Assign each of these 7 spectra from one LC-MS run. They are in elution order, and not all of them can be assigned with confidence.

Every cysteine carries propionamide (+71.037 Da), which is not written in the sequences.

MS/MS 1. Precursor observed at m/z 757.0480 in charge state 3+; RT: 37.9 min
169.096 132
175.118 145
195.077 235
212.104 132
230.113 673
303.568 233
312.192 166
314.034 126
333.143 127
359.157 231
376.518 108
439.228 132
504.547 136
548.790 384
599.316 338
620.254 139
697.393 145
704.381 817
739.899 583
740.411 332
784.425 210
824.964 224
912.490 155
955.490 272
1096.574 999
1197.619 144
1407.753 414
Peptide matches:
* TQESCGIAPLTPSQSPKPEAR picked at isotope +1, probability 0.99
Chemical formula: C95H158N28O34S; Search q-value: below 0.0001; Protein match: Heat shock protein family A (Hsp70) member 12B (HSPA12B, A0A3Q1MFK9)
What each peak is:
| m/z | ion |
|---|---|
| 175.118 | y1 |
| 697.393 | y6 |
| 784.425 | y7 |
| 912.490 | y8 |
| 1096.574 | y10 |
| 548.790 | y10++ |
| 1197.619 | y11 |
| 599.316 | y11++ |
| 1407.753 | y13 |
| 704.381 | y13++ |
| 739.899 | y14++ |
| 955.490 | y18++ |
| 230.113 | b2 |
| 359.157 | b3 |
| 212.104 | b2-H2O |
| 169.096 | int. AP |
| 312.192 | int. PLT |

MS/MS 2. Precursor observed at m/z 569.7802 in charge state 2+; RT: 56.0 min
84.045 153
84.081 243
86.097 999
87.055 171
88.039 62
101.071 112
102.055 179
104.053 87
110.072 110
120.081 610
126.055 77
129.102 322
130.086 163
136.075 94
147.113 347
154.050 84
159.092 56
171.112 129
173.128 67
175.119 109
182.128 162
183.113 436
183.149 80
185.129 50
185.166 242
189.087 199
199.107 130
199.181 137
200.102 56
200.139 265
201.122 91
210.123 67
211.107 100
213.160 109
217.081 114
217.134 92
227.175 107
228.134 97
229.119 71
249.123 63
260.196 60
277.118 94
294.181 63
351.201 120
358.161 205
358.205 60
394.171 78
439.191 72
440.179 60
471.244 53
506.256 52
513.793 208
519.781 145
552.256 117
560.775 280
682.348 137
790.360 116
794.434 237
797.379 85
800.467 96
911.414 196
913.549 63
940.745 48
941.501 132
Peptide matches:
* QVNDIW[Dioxidation]GFK, probability 0.90
Chemical formula: C52H75N13O16; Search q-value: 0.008; Protein match: Beta-ureidopropionase (UPB1, A7MBE8)
What each peak is:
| m/z | ion |
|---|---|
| 147.113 | y1 |
| 294.181 | y2 |
| 351.201 | y3 |
| 682.348 | y5 |
| 797.379 | y6 |
| 911.414 | y7 |
| 228.134 | b2 |
| 129.102 | y1-H2O |
| 130.086 | y1-NH3 |
| 210.123 | b2-H2O |
| 211.107 | b2-NH3 |
| 439.191 | b4-H2O |
| 440.179 | b4-NH3 |
| 101.071 | a1 |
| 200.139 | a2 |
| 560.775 | prec-H2O++ |
| 201.122 | int. DI-CO |
| 229.119 | int. DI |
| 84.045 | imm. Q-NH3 |
| 84.081 | imm. K-NH3 |
| 86.097 | imm. L/I |
| 87.055 | imm. N |
| 88.039 | imm. D |
| 120.081 | imm. F |
| 159.092 | imm. W |

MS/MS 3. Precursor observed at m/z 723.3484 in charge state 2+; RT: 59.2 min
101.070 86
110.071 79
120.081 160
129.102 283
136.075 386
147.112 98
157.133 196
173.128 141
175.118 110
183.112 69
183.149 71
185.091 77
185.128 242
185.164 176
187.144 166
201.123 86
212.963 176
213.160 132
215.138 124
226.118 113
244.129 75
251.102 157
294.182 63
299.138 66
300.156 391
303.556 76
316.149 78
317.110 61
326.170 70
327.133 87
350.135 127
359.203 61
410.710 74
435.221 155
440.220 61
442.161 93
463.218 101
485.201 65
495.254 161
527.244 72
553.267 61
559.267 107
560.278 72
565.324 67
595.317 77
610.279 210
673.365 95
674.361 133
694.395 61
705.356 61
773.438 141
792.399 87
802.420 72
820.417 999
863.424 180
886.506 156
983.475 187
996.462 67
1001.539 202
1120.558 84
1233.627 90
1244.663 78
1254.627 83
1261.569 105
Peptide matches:
* LADYYPIN[Deamidated]SNFK, probability 0.98
Chemical formula: C68H96N14O21; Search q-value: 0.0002; Protein match: Electrogenic sodium bicarbonate cotransporter 1 (SLC4A4, Q9GL77)
What each peak is:
| m/z | ion |
|---|---|
| 147.112 | y1 |
| 294.182 | y2 |
| 495.254 | y4 |
| 610.279 | y5 |
| 820.417 | y7 |
| 410.710 | y7++ |
| 983.475 | y8 |
| 1261.569 | y10 |
| 185.128 | b2 |
| 300.156 | b3 |
| 463.218 | b4 |
| 129.102 | y1-H2O |
| 705.356 | y6-H2O |
| 157.133 | a2 |
| 435.221 | a4 |
| 299.138 | int. YY-CO |
| 316.149 | int. IN[Deamidated]S |
| 317.110 | int. N[Deamidated]SN |
| 326.170 | int. PIN[Deamidated] |
| 327.133 | int. YY |
| 350.135 | int. ADY |
| 442.161 | int. DYY |
| 527.244 | int. PIN[Deamidated]SN |
| 120.081 | imm. F |
| 136.075 | imm. Y |

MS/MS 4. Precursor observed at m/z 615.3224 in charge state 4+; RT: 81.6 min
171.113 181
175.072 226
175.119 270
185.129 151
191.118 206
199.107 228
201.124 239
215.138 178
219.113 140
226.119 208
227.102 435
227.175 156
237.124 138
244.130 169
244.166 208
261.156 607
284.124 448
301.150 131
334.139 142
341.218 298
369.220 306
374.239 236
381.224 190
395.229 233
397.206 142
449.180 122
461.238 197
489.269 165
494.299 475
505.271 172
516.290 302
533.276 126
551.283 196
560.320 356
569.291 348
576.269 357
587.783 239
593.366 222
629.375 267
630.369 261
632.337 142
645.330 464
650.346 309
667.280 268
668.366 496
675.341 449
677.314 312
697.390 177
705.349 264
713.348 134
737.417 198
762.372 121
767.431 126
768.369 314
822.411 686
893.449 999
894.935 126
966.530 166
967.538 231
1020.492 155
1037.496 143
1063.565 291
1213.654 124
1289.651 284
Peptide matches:
* SSPPTVVVSGIGSPEGIAFDWINK picked at isotope +1, probability 0.99
Chemical formula: C112H173N27O35; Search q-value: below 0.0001; Protein match: Low-density lipoprotein receptor-related protein 2 (LRP2, F1N6H1)
What each peak is:
| m/z | ion |
|---|---|
| 261.156 | y2 |
| 374.239 | y3 |
| 560.320 | y4 |
| 675.341 | y5 |
| 822.411 | y6 |
| 893.449 | y7 |
| 1063.565 | y9 |
| 1289.651 | y11 |
| 645.330 | y11++ |
| 175.072 | b2 |
| 569.291 | b6 |
| 668.366 | b7 |
| 767.431 | b8 |
| 551.283 | b6-H2O |
| 650.346 | b7-H2O |
| 244.130 | a3 |
| 284.124 | int. PEG |
| 334.139 | int. AFD |
| 395.229 | int. PPTV |
| 397.206 | int. PEGI |
| 449.180 | int. FDW |
| 494.299 | int. PPTVV |
| 593.366 | int. PPTVVV |

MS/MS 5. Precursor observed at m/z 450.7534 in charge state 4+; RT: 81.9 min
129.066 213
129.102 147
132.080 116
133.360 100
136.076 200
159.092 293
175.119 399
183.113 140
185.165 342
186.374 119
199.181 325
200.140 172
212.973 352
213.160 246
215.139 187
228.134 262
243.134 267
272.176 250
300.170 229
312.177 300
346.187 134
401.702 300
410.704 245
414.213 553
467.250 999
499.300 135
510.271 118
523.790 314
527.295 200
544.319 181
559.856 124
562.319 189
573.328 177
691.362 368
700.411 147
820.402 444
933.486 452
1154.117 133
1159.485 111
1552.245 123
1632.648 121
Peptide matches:
* WINLQVILEELHHR, probability 0.99
Chemical formula: C83H130N24O21; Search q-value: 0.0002; Protein match: UDP-glucuronosyltransferase (MGC152010, A0A3Q1NB06)
What each peak is:
| m/z | ion |
|---|---|
| 175.119 | y1 |
| 312.177 | y2 |
| 562.319 | y4 |
| 691.362 | y5 |
| 346.187 | y5++ |
| 820.402 | y6 |
| 410.704 | y6++ |
| 933.486 | y7 |
| 467.250 | y7++ |
| 523.790 | y8++ |
| 573.328 | y9++ |
| 300.170 | b2 |
| 414.213 | b3 |
| 527.295 | b4 |
| 401.702 | y6-H2O++ |
| 510.271 | b4-NH3 |
| 272.176 | a2 |
| 499.300 | a4 |
| 185.165 | int. VI-CO |
| 200.140 | int. IN-CO |
| 213.160 | int. VI |
| 215.139 | int. LE-CO |
| 228.134 | int. IN |
| 243.134 | int. LE |
| 159.092 | imm. W |

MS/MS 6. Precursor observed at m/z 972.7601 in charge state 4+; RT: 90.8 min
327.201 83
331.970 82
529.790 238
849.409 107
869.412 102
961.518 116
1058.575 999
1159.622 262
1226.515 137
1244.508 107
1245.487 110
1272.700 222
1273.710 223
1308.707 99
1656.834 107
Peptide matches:
* EEHPWVDYTSPSLITLLFTDLGVLTPSAVSDELIK picked at isotope +2, probability 0.60
* other, probability 0.40
What each peak is:
| m/z | ion |
|---|---|
| 961.518 | y9 |
| 1058.575 | y10 |
| 529.790 | y10++ |
| 1159.622 | y11 |
| 1272.700 | y12 |
| 1244.508 | b10 |
| 1226.515 | b10-H2O |
| 869.412 | b15-H2O++ |
| 1273.710 | y12 isotope |

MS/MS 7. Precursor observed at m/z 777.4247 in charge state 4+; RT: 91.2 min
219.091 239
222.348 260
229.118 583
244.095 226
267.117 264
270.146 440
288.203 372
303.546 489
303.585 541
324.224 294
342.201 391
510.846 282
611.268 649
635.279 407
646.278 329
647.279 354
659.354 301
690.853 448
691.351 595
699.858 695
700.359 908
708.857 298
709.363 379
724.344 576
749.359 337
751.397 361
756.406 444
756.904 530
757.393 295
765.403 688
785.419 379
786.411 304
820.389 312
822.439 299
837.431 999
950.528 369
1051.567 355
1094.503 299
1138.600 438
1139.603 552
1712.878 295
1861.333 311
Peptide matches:
* TPAIIYSVHTMTTLIPILSTLLLDDFSK picked at isotope +3, probability 0.90
Chemical formula: C144H235N31O42S; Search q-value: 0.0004; Protein match: Sigma intracellular receptor 2 (TMEM97, Q3MHW7)
What each peak is:
| m/z | ion |
|---|---|
| 611.268 | y5 |
| 724.344 | y6 |
| 837.431 | y7 |
| 950.528 | y8 |
| 1051.567 | y9 |
| 1138.600 | y10 |
| 270.146 | b3 |
| 708.857 | b13++ |
| 765.403 | b14++ |
| 699.858 | b13-H2O++ |
| 756.406 | b14-H2O++ |
| 342.201 | int. LLD |
| 700.359 | b13-H2O++ isotope |
| 709.363 | b13++ isotope |
| 756.904 | b14-H2O++ isotope |
| 1139.603 | y10 isotope |

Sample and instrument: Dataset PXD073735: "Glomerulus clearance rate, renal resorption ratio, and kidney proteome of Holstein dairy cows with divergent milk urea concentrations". Sample organism: Bos taurus. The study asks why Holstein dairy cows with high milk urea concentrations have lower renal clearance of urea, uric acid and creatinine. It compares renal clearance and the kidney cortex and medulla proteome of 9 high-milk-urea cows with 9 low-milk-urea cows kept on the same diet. The sample: strain: German Holstein; material: kidney cortex and medulla; medium: total mixed ration, 15% crude protein. The sample was digested using trypsin. Analysis was carried out on Q Exactive HF.